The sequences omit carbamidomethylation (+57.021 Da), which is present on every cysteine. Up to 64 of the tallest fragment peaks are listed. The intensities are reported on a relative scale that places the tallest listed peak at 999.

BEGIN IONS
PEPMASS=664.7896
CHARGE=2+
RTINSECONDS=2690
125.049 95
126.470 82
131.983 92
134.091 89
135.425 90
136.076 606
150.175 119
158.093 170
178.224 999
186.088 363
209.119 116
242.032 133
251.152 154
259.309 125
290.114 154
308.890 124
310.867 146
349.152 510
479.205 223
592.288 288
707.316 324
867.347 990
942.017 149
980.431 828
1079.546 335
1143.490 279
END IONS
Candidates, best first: {"NAYICDIGSCR": "99%"}
Modifications: only the fixed ones | Calculated monoisotopic mass: 1327.5649 Da | Precursor mass error: -0.2 ppm | Intensity explained: 60% | Backbone bonds with an ion: 6 of 10 | Protein: Uncharacterized protein (PBANKA_0804700, A0A509ANA5) | Protein positions: 911-921 | Precursor neutral mass: 1327.565 Da | Order taken from the database: N1-A2, G8-R11
Annotated peaks: y4+ at 479.21, y5+ at 592.29, y6+ at 707.32, y7+ at 867.35, y8+ at 980.43, y9+ at 1143.49, b2+ at 186.09, b3+ at 349.15, a2+ at 158.09, imm. Y at 136.08

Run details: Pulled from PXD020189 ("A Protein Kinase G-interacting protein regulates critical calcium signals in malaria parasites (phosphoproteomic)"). Sample origin: Plasmodium berghei ANKA. The study examines how the cGMP-dependent protein kinase PKG controls calcium signals in malaria parasites through its partner protein ICM1. Phosphoproteomic analysis in Plasmodium berghei gametocytes maps a densely phosphorylated ICM1 region whose phosphorylation depends on PKG activity. Experimental condition: strain: ANKA. The sample was digested using trypsin. Instrument | Orbitrap Fusion Lumos.